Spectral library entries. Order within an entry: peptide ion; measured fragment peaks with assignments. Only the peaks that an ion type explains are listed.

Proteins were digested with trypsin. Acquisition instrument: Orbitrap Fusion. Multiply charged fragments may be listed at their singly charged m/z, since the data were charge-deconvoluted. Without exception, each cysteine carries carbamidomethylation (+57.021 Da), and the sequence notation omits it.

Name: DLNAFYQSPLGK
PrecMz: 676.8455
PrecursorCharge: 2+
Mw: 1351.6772
mz_array: [101.071, 120.081, 129.103, 130.086, 136.076, 147.113, 158.093, 186.087, 201.123, 204.134, 211.107, 228.135, 229.118, 292.129, 325.152, 333.155, 343.161, 396.261, 414.201, 414.272, 483.296, 501.304, 611.351, 612.336, 629.358, 792.424, 939.499, 1010.544]
intensity_array: [4, 16, 11, 6, 13, 8, 18, 15, 95, 26, 23, 54, 35, 4, 9, 9, 41, 4, 27, 54, 5, 40, 6, 8, 11, 37, 31, 100]
ann: ["immonium Q", "immonium F", "y1-H2O", "y1-NH3", "immonium Y", "y1", "internal NA-CO", "internal NA", "a2", "y2", "b2-H2O", "internal LN", "b2", "internal YQ", "b3-H2O", "internal NAF", "b3", "y4-H2O", "b4", "y4", "y5-H2O", "y5", "y6-H2O", "y6-NH3", "y6", "y7", "y8", "y9"]
Chance of being right: 99%

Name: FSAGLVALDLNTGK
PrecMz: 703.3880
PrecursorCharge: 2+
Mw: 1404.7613
mz_array: [120.081, 129.102, 147.113, 188.103, 198.089, 204.134, 207.112, 216.098, 217.097, 235.107, 242.150, 288.134, 300.157, 305.182, 311.169, 329.181, 419.224, 458.233, 532.310, 647.332, 760.414, 831.460, 930.519, 1100.613]
intensity_array: [100, 11, 11, 10, 9, 15, 26, 33, 32, 18, 15, 17, 6, 11, 31, 20, 14, 7, 19, 20, 16, 53, 76, 9]
ann: ["immonium F", "y1-H2O", "y1", "internal NT-CO", "internal NT-H2O", "y2", "a2", "internal NT", "b2-H2O", "b2", "internal AGL", "b3-H2O", "internal ALD", "y3", "internal LNT-H2O", "internal LNT", "y4", "b5-H2O", "y5", "y6", "y7", "y8", "y9", "y11"]
Chance of being right: 99%

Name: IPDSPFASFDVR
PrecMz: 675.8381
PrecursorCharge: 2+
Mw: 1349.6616
mz_array: [120.081, 175.119, 183.148, 274.187, 300.120, 619.297, 623.312, 938.469, 1025.500, 1140.525]
intensity_array: [45, 36, 22, 100, 46, 20, 19, 92, 32, 45]
ann: ["immonium F", "y1", "a2", "y2", "internal PDS", "y11²⁺", "y5", "y8", "y9", "y10"]
Chance of being right: 99%